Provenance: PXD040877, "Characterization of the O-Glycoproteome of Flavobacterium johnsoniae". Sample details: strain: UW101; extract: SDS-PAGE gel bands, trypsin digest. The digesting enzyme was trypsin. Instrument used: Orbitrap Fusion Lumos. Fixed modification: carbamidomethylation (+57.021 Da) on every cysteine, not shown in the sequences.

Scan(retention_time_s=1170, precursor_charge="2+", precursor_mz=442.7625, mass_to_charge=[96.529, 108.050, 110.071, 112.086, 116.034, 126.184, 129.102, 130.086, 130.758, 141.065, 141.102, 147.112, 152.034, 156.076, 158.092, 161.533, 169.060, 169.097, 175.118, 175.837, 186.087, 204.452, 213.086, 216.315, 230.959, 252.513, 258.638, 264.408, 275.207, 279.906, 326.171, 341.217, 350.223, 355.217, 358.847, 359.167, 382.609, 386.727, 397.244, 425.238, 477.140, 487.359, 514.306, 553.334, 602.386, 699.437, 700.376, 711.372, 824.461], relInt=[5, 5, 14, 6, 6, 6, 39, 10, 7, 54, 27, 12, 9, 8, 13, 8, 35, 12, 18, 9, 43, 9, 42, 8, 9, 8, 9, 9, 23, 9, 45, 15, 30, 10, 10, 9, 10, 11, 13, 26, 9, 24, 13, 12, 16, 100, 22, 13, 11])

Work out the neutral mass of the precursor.
In daltons, 883.510, from (m/z − 1.00728) × 2.

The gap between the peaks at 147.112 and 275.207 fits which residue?
The observed gap, 128.095, agrees with the residue mass of lysine (K), 128.095.

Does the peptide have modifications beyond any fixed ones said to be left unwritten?
No.

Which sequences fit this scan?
{"ANPDIVKK": 0.98}

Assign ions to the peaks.
129.10  y1-H2O
130.09  y1-NH3
147.11  y1
158.09  a2
169.06  b2-NH3
186.09  b2
275.21  y2
326.17  int. PDI
341.22  y6-H2O^2
350.22  y6^2
425.24  int. PDIV
487.36  y4
553.33  int. PDIVK
602.39  y5
699.44  y6